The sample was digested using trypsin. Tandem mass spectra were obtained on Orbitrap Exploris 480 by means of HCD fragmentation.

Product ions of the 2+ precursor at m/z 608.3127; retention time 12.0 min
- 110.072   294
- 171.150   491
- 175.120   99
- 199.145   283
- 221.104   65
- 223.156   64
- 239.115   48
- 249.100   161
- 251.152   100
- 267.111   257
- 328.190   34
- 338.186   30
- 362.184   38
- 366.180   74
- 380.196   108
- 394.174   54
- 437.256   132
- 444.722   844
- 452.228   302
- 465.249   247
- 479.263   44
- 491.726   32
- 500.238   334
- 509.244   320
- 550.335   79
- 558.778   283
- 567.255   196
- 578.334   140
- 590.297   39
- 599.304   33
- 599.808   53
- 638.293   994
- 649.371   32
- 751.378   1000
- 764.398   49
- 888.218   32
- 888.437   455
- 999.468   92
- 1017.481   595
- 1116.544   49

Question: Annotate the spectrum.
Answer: 175.12 y1; 338.19 y2; 452.23 y3; 567.26 y4; 638.29 y5; 751.38 y6; 888.44 y7; 444.72 y7++; 1017.48 y8; 509.24 y8++; 1116.54 y9; 558.78 y9++; 199.15 b2; 328.19 b3; 465.25 b4; 578.33 b5; 649.37 b6; 764.40 b7; 999.47 y8-H2O; 500.24 y8-H2O++; 171.15 a2; 437.26 a4; 550.34 a5; 599.30 precursor-H2O++; 223.16 int(HL-CO); 239.12 int(EH-CO); 249.10 int(EH-H2O); 251.15 int(HL); 267.11 int(EH); 362.18 int(EHL-H2O); 366.18 int(VEH); 380.20 int(EHL); 479.26 int(VEHL); 110.07 Imm-H

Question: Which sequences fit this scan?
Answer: VVEHLADNYR
Confidence: 99%
Not ruled out: none in contention

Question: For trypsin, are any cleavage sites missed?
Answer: No missed cleavages.